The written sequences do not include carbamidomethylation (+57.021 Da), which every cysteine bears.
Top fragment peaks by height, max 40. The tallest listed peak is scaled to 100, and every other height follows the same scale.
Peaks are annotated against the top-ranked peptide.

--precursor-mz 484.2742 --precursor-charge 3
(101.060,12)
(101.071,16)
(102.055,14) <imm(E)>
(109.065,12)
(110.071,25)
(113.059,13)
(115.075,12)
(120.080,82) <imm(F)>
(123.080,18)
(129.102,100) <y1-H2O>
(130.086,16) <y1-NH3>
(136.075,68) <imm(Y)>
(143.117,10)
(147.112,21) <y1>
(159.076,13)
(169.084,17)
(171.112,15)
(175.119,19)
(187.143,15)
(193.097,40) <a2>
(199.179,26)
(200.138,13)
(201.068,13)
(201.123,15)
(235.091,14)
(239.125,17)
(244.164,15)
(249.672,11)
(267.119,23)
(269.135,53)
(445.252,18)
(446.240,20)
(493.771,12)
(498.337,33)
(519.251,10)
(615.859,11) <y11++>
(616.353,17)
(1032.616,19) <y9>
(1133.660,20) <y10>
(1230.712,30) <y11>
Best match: GYPTLLLFRGGEK
Confidence: 0.90
PTMs: none
Chemical formula: C68H107N17O18
Bond coverage: 4 of 12
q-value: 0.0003

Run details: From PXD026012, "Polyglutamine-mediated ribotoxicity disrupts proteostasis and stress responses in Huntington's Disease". Species listed for the study: Homo sapiens and Mus musculus. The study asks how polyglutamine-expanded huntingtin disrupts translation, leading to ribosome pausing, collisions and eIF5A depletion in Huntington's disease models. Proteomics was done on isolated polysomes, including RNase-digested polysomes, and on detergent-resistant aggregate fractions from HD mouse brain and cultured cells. Conditions of this sample: method: HCD, Orbitrap MS/MS peak list (MaxQuant). Cleaved with trypsin. Multiply charged fragments may be listed at their singly charged m/z, since the data were charge-deconvoluted.